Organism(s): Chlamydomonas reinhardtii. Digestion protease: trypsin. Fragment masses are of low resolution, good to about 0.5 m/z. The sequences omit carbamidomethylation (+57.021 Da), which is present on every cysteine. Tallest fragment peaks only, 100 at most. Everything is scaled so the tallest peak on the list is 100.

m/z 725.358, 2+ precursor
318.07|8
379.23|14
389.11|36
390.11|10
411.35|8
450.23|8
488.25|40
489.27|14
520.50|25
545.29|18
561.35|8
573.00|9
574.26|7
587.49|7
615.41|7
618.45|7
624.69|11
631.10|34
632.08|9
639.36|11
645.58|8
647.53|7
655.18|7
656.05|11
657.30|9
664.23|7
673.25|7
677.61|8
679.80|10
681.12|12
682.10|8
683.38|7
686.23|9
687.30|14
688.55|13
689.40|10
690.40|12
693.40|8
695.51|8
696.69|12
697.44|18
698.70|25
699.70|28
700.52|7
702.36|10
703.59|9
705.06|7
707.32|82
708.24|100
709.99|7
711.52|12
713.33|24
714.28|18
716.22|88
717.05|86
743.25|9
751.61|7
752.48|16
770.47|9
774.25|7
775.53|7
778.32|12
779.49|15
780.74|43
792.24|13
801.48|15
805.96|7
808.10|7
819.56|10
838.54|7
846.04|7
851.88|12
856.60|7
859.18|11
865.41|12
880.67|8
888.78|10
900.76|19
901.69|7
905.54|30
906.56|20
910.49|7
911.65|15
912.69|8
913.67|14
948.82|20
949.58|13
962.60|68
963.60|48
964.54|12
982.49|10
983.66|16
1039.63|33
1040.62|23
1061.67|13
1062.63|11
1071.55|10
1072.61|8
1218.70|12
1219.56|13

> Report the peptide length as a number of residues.
Length: 14 residues.

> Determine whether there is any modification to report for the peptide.
Yes, it carries acetylation on the N-terminus and oxidation on M1.

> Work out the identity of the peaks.
379.23 y3 +FGR
450.23 y4 +A
905.54 y9
962.60 y10 +G
1061.67 y11 +V
631.10 y13++ +QA
318.07 b2 +[Acetyl]-M[Oxidation]Q
389.11 b3 +A
488.25 b4 +V
545.29 b5 +G
1071.55 b11
1218.70 b12 +F
982.49 b10-H2O
716.22 precursor-H2O++
390.11 b3 iso1
489.27 b4 iso1
906.56 y9 iso1
963.60 y10 iso1
1072.61 b11 iso1

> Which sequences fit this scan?
- [Acetyl]-M[Oxidation]QAVGPGSTLAFGR, probability 99%